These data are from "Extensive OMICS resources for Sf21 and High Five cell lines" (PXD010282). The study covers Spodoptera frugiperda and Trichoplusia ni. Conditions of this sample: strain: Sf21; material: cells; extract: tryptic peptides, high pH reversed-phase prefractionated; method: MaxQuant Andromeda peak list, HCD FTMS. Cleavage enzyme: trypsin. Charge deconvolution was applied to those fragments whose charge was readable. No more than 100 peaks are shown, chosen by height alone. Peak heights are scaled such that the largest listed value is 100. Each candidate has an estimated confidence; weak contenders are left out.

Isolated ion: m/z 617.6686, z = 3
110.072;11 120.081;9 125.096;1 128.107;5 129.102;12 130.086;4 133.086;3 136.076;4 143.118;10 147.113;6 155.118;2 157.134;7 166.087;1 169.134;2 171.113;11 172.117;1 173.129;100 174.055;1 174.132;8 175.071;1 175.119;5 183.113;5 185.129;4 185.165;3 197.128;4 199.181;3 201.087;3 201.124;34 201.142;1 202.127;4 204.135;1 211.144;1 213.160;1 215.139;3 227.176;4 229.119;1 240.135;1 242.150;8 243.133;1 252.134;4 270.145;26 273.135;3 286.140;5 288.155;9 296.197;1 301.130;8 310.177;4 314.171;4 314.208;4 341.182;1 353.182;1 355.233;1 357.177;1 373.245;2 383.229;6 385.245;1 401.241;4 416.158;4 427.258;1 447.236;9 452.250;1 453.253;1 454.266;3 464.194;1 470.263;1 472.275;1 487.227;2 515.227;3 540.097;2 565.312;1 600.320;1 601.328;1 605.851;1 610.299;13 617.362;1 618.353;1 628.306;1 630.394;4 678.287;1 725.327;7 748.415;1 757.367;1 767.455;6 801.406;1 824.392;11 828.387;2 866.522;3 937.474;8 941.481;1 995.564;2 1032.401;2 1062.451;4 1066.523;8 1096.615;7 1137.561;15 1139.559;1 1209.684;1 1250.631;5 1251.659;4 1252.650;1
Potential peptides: {"TVISSILAEIVDYHYK": "99%"}
Modified residues: none | Elemental formula: C86H135N19O26 | Monoisotopic mass: 1849.9826 Da | Precursor mass error: +0.8 ppm | Intensity explained: 72% | Bond coverage: 12 of 15 | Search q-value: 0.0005 | Protein: Uncharacterized protein LOC118279338 (LOC118279338, A0A9R0ES88) | Organism: Spodoptera frugiperda | Observed mass: 1849.984 Da | Order not fixed by the main ion series: T1-V2, S5-L7
Interpreted peaks: [(173.13, "a2"), (201.12, "b2"), (270.15, "int(ISS-H2O)"), (1137.56, "y9"), (610.30, "y4"), (129.10, "y1-H2O"), (824.39, "y6"), (110.07, "imm(H)"), (447.24, "y3"), (288.16, "int(ISS)"), (937.47, "y7"), (1066.52, "y8"), (174.13, "a2 isotope"), (301.13, "int(YH)"), (725.33, "y5"), (157.13, "int(LA-CO)"), (383.23, "b4-H2O"), (147.11, "y1"), (183.11, "b2-H2O"), (136.08, "imm(Y)"), (185.13, "int(LA)"), (310.18, "y2"), (130.09, "y1-NH3"), (314.21, "b3"), (416.16, "int(DYH)"), (202.13, "b2 isotope"), (314.17, "int(LAE)"), (227.18, "int(IL)"), (401.24, "b4"), (185.17, "int(VI-CO)"), (273.14, "int(YH-CO)"), (215.14, "int(EI-CO)"), (515.23, "int(VDYH)"), (201.09, "int(AE)"), (199.18, "int(IL-CO)"), (373.25, "a4"), (296.20, "b3-H2O"), (243.13, "int(EI)"), (427.26, "int(ILAE)"), (213.16, "int(VI)"), (175.07, "int(SS)"), (464.19, "int(YHY)"), (470.26, "b5-H2O"), (385.25, "int(SILA)")]